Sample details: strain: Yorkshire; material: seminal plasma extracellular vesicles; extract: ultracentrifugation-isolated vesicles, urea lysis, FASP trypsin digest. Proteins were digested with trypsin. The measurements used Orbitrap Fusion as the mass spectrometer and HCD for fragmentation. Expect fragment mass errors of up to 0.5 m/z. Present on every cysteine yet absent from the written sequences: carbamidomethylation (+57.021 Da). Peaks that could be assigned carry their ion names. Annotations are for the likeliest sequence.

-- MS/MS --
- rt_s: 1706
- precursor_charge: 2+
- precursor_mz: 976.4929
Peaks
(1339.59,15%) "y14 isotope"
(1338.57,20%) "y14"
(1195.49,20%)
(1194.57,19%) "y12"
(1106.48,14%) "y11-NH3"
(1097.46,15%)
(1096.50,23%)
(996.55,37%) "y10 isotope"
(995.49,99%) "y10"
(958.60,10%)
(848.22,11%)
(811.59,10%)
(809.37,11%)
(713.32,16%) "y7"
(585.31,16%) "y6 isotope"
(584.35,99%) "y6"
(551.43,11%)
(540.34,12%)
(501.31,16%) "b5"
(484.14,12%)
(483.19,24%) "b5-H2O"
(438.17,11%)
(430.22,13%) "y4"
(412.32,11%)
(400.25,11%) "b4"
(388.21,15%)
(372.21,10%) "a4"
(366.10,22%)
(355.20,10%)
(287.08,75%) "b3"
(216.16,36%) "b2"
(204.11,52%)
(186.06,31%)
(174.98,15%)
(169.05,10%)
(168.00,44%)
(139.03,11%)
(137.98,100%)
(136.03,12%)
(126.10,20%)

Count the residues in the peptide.
20 residues long.

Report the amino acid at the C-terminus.
Lysine, symbol K.

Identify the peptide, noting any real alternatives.
TNAITLGSAQPGQEPGPGEK, probability 99%

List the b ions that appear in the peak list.
b2, b3, b4 and b5.

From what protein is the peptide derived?
Ras-related protein Rab-25 (RAB25, A0A8D1TGJ8), residues 187 to 206.

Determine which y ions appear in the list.
y4, y6, y7, y10, y12 and y14.

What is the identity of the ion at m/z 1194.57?
The signal at m/z 1194.57 is annotated y12: the last 12 residues (AQPGQEPGPGEK), charge 1+.